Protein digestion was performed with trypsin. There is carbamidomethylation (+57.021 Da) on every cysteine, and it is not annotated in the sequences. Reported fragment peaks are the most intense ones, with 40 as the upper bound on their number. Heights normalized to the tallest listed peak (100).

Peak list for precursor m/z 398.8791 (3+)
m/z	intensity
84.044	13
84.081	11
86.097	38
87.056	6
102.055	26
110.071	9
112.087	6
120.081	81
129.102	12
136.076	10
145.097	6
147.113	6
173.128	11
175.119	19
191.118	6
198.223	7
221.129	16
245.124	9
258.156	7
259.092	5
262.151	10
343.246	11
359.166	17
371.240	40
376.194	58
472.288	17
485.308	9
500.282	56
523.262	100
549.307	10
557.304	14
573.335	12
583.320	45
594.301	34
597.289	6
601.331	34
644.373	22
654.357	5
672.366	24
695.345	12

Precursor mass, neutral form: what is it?
Multiplying (m/z − 1.00728) by 3 gives a neutral mass of 1193.615 Da.

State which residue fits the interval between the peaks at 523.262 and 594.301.
That is a gap of 71.039, so it matches alanine (A) (residue mass 71.037).

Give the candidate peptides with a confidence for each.
RTLETAFNSR [99%]

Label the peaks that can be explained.
175.119 is y(1); 262.151 is y(2); 376.194 is y(3); 523.262 is y(4); 594.301 is y(5); 695.345 is y(6); 258.156 is b(2); 371.240 is b(3); 500.282 is b(4); 601.331 is b(5); 672.366 is b(6); 245.124 is y(2)-NH3; 359.166 is y(3)-NH3; 583.320 is b(5)-H2O; 654.357 is b(6)-H2O; 343.246 is a(3); 472.288 is a(4); 573.335 is a(5); 644.373 is a(6); 84.044 is imm E-H2O; 86.097 is imm L/I; 87.056 is imm N; 102.055 is imm E; 112.087 is imm R-NH3; 120.081 is imm F

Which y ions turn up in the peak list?
y1, y2, y3, y4, y5 and y6.

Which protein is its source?
Thimet oligopeptidase (M03 family) (A0A5K4EBQ3), residues 220 to 229 (not unique: other genes encoding it, 2).

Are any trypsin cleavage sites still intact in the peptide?
Uncut after R1; total 1.